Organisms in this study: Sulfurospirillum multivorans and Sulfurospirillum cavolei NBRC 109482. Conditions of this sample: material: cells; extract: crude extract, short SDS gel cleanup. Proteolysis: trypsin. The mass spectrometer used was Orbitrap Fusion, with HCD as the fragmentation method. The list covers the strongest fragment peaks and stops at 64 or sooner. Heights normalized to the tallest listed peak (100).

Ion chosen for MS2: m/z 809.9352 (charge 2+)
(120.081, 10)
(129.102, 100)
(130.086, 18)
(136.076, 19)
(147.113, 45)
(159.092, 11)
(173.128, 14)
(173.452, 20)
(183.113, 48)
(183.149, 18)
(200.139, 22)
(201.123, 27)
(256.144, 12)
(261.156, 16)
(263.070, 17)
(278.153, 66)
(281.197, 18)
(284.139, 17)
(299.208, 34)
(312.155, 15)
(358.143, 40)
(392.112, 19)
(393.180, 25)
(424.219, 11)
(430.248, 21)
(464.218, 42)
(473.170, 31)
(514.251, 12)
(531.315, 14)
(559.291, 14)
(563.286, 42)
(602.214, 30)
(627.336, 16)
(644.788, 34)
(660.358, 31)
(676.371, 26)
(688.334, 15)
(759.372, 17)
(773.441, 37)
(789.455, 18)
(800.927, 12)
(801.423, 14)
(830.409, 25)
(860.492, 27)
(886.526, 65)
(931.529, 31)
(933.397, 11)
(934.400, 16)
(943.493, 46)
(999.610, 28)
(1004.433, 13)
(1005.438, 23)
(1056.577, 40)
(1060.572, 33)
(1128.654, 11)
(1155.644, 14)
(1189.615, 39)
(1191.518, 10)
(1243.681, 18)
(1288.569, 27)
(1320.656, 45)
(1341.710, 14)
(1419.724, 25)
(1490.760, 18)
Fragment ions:
y1 147.11
y2 278.15
y3 393.18
y4 464.22
y5 563.29
y6 676.37
y7 789.46
y8 860.49
y9 931.53
y10 1060.57
y11 1189.62
y12 1320.66
y13 1419.72
y14 1490.76
b2 200.14
b3 299.21
b4 430.25
b5 559.29
b6 688.33
b7 759.37
b8 830.41
b9 943.49
b10 1056.58
b11 1155.64
b13 1341.71
y1-18 129.10
y1-17 130.09
b2-17 183.11
b3-18 281.20
parent-18(2+) 800.93
parent-17(2+) 801.42
Candidate: KAVMEEAALIVADMK
Match probability: 99%
Molecular formula: C70H123N17O22S2; Calculated mass: 1617.8470 Da; From protein: Cbb3-type cytochrome c oxidase subunit CcoO (ccoO, A0AA86AN52); Protein's organism: Sulfurospirillum multivorans
Probably mixed in: EVM[+15.9949]DEILIEAEAIK (2+), giving y5 531.32, y6 660.36, y7 773.44, y8 886.53, y9 999.61, y10 1128.65, y11 1243.68